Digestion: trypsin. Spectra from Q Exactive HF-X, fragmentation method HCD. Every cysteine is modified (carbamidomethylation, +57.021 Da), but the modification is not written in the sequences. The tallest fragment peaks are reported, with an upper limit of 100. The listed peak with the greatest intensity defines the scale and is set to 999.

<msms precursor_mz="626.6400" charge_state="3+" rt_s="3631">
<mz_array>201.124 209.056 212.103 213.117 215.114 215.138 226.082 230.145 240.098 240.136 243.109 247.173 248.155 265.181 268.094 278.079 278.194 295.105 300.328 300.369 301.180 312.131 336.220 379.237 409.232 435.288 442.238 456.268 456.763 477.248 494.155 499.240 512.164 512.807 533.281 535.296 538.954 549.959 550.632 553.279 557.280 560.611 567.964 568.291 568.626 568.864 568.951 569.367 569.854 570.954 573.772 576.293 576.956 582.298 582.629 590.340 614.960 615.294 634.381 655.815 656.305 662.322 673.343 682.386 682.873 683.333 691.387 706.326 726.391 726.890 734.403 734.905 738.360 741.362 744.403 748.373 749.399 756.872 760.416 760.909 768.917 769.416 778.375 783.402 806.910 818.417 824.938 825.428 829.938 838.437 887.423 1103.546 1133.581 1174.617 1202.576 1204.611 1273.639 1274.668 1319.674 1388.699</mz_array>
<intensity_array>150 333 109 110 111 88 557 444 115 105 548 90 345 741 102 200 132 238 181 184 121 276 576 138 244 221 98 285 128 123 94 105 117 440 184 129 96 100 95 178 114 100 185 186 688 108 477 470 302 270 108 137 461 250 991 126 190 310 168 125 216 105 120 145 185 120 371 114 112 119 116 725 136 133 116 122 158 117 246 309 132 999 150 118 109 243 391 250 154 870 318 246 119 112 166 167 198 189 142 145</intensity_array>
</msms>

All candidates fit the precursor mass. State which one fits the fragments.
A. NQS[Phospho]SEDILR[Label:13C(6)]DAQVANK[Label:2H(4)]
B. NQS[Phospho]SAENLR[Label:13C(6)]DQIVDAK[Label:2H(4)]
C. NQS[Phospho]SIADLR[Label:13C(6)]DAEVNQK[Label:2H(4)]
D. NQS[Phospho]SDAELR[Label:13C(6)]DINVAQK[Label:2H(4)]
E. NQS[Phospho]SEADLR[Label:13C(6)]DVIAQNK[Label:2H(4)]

NQS[Phospho]SEDILR[Label:13C(6)]DAQVANK[Label:2H(4)], choice A.

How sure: fairly high, 95%
Ion assignments:
265.181	y2
336.220	y3
435.288	y4
634.381	y6
749.399	y7
456.268	y8²⁺
512.807	y9²⁺
691.387	y12²⁺
734.905	y13²⁺
818.417	y14²⁺
243.109	b2
248.155	y2-NH3
682.386	y12-H2O²⁺
682.873	y12-NH3²⁺
726.391	y13-NH3²⁺
769.416	y14-H3PO4²⁺
226.082	b2-NH3
312.131	b3-H3PO4
573.772	b10-H3PO4²⁺
215.114	a2
726.890	y13-NH3²⁺ M+1